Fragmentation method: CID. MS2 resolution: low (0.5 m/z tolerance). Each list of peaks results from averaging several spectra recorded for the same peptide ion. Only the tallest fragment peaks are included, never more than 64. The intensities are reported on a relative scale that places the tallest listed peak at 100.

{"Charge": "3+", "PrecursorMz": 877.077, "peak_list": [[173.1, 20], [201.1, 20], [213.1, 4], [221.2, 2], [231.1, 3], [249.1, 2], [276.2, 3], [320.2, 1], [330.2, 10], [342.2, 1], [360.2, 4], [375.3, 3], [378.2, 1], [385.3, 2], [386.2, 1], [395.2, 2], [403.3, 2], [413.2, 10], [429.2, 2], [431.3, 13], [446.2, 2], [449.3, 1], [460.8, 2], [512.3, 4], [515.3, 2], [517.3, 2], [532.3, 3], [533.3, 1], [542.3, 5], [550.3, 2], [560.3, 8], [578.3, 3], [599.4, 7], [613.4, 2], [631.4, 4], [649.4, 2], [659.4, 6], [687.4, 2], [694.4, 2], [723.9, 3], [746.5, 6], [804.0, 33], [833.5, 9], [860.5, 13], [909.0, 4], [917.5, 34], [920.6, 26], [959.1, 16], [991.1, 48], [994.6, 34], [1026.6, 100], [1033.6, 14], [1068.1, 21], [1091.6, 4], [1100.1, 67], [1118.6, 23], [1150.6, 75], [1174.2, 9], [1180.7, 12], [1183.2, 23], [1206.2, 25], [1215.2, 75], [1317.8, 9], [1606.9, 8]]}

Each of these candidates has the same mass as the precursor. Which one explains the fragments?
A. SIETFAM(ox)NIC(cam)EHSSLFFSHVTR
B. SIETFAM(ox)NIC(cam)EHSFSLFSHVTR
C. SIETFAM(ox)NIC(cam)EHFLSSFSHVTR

Answer C: SIETFAM(ox)NIC(cam)EHFLSSFSHVTR.

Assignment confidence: 99%
Interpreted peaks:
173.1 a2
201.1 b2
276.2 y2
330.2 b3
375.3 y3
413.2 b4-H2O
431.3 b4
460.8 y8 2+
512.3 y4
550.3 a5
560.3 b5-H2O
578.3 b5
599.4 y5
631.4 b6-H2O
649.4 b6
659.4 y11 2+
723.9 y12 2+
746.5 y6
804.0 y13 2+
833.5 y7
860.5 y14 2+
917.5 y15 2+
920.6 y8
991.1 y16 2+
1026.6 y17 2+
1033.6 y9
1100.1 y18 2+
1150.6 y19 2+
1180.7 y10
1206.2 y20-H2O 2+
1215.2 y20 2+
1317.8 y11
1606.9 y13